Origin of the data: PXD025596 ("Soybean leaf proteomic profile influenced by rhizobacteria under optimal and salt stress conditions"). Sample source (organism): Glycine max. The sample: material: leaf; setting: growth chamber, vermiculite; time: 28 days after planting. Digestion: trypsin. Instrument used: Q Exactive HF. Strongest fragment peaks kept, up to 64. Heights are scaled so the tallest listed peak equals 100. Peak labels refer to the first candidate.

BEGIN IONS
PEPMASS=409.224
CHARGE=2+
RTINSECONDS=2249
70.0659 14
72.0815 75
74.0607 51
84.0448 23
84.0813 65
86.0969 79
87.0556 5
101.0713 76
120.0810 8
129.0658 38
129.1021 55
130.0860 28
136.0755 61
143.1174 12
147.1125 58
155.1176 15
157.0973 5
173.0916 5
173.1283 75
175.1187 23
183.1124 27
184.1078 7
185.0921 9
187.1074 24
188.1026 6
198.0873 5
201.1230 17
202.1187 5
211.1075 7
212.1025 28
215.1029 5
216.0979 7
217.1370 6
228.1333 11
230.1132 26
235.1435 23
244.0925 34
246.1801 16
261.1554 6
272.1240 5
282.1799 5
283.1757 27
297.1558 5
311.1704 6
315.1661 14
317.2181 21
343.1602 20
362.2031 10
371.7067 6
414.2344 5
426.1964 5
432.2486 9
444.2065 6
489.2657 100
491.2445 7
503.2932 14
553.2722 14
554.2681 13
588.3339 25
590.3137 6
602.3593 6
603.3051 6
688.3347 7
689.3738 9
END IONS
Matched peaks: imm. V 72.08; imm. T 74.06; imm. K-17 84.08; a2 101.07; b2 129.07; y1-18 129.10; y1-17 130.09; y1 147.11; a3 202.12; b3-18 212.10; b3 230.11; int. GDA 244.09; y2 246.18; int. VGD 272.12; b4-18 311.17; y3 317.22; int. VGDA 343.16; y8-18^2 371.71; y4-18 414.23; y4 432.25; y5 489.27; y6 588.33
Possible identities:
1. GATVGDAVK 99%
Bond coverage: 7 of 8
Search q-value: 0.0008
Precursor neutral mass: 816.433 Da
Stretches of unproven order: G1-A2